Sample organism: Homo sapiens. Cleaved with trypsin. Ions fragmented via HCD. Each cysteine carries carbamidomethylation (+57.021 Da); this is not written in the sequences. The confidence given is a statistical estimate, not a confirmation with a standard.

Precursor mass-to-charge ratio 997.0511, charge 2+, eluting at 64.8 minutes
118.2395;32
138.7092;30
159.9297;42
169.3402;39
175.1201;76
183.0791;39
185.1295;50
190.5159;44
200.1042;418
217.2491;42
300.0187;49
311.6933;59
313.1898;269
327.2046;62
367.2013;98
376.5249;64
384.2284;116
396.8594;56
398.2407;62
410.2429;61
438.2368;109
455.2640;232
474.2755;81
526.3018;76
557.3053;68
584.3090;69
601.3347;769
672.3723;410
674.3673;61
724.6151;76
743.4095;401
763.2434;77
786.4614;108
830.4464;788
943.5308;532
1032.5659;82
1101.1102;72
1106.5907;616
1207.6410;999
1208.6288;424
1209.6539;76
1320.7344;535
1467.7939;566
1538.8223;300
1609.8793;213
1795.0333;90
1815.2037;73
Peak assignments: 175.1201 (y1), 183.0791 (b2-NH3), 185.1295 (int LA), 200.1042 (b2), 313.1898 (b3), 327.2046 (int LAAA), 367.2013 (b4-NH3), 384.2284 (b4), 438.2368 (b5-NH3), 455.2640 (b5), 526.3018 (b6), 584.3090 (y5-NH3), 601.3347 (y5), 672.3723 (y6), 743.4095 (y7), 786.4614 (b8), 830.4464 (y8), 943.5308 (y9), 1032.5659 (b10-H2O), 1106.5907 (y10), 1207.6410 (y11), 1320.7344 (y12), 1467.7939 (y13), 1538.8223 (y14), 1609.8793 (y15)
Candidate peptides:
  AQLAAAFITYLSAAPESLR (near certain)
Molecular formula: C91H145N23O27
Precursor error: +9.8 ppm
Organism: Homo sapiens
Observed mass: 1992.088 Da